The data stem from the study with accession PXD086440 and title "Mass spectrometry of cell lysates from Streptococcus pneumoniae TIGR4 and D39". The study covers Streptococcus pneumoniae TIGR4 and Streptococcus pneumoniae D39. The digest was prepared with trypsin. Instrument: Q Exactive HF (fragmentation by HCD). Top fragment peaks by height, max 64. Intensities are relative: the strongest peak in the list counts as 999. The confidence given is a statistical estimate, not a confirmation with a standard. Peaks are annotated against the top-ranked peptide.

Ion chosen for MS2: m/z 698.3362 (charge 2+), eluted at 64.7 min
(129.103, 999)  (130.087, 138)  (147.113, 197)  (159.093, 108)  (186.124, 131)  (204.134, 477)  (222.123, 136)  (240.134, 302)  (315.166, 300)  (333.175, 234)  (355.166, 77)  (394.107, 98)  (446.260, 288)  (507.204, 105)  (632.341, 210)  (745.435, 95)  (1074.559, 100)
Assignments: 129.103 y1-H2O | 130.087 y1-NH3 | 147.113 y1 | 159.093 imm(W) | 186.124 y2-H2O | 204.134 y2 | 240.134 b2-H2O | 315.166 y3-H2O | 333.175 y3 | 355.166 b3-H2O | 394.107 internal DMM[Oxidation] | 446.260 y4 | 632.341 y5 | 745.435 y6
Interpretation: EKDMM[Oxidation]LWLEGK (50%) / EKDM[Oxidation]MLWLEGK (45%)
The site of the modification is ambiguous.